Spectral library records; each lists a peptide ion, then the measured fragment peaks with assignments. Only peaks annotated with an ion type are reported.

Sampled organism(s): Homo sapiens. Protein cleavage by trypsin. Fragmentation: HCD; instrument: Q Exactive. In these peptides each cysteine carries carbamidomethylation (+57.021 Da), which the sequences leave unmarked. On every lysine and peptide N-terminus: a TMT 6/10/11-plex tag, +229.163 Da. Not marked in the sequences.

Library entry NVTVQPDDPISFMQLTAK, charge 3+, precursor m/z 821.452
120.081	10	imm(F)
183.149	17	int PI-CO
207.113	6	int SF-CO
211.144	7	int PI
213.087	5	int PD
230.170	28	tag ion
235.108	6	int SF
260.106	11	int MQ
280.165	27	int PIS-H2O
298.176	9	int PIS
328.114	34	int PDD
344.213	14	b1+
376.276	48	y1+
415.286	7	a2+
425.166	9	int PDDP
443.282	19	b2+
447.313	40	y2+
526.319	8	b3-H2O+
544.330	37	b3+
548.361	64	y3+
615.402	7	a4+
625.388	12	b4-H2O+
643.396	41	b4+
661.445	31	y4+
743.462	11	a5+
771.456	100	b5+
789.503	16	y5+
920.544	10	y6+
983.536	10	b7+
1081.539	4	b8-NH3+
1098.563	53	b8+
1154.646	8	y8+
Reliability: 0.99

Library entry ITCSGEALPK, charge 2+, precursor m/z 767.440
230.170	70	tag ion
315.259	19	a1+
343.254	19	b1+
376.276	17	y1+
416.307	2	a2+
444.302	13	b2+
473.328	100	y2+
576.338	2	a3+
586.413	7	y3+
604.332	6	b3+
657.449	15	y4+
691.366	8	b4+
877.428	51	b6+
948.466	40	b7+
1033.553	5	a8+
1061.550	23	b8+
1191.627	7	y9+
Reliability: 0.99

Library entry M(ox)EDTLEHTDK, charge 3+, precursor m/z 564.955
230.170	92	tag ion
356.203	41	y4-H2O++
365.208	24	y4++
376.276	99	y1+
491.303	57	y2+
557.277	58	b3-CH4SO+
592.351	100	y3+
621.275	12	b3+
658.325	50	b4-CH4SO+
722.321	23	b4+
729.409	22	y4+
771.410	27	b5-CH4SO+
900.452	53	b6-CH4SO+
964.451	11	b6+
Reliability: 0.99

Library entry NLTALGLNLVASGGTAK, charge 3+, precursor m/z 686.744
230.170	97	tag ion
376.276	100	y1+
447.313	17	y2+
558.345	12	b3+
605.382	12	y4+
662.405	16	y5+
725.443	15	b5-NH3+
742.467	28	b5+
749.435	19	y6+
799.488	61	b6+
820.468	18	y7+
912.572	16	b7+
1026.615	23	b8+
Reliability: 0.90

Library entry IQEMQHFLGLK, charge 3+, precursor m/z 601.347
120.081	75	imm(F)
230.170	100	tag ion
330.234	21	y4++
343.255	19	b1+
376.276	67	y1+
489.360	18	y2+
498.762	11	b6++
546.382	62	y3+
572.363	12	a3+
659.465	46	y4+
731.394	32	b4+
806.534	23	y5+
831.463	15	a5+
859.457	74	b5+
Reliability: 0.90

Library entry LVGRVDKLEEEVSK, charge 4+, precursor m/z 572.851
230.170	100	tag ion
315.259	9	a1+
343.254	20	b1+
376.275	43	y1+
435.274	27	b6++
442.324	7	b2+
463.307	35	y2+
533.328	10	b10+++
562.376	14	y3+
576.342	17	b11+++
605.389	10	b7-NH3++
691.418	8	y4+
710.425	18	y8++
726.454	9	b9-NH3++
820.458	8	y5+
855.495	7	b11-NH3++
Reliability: 0.99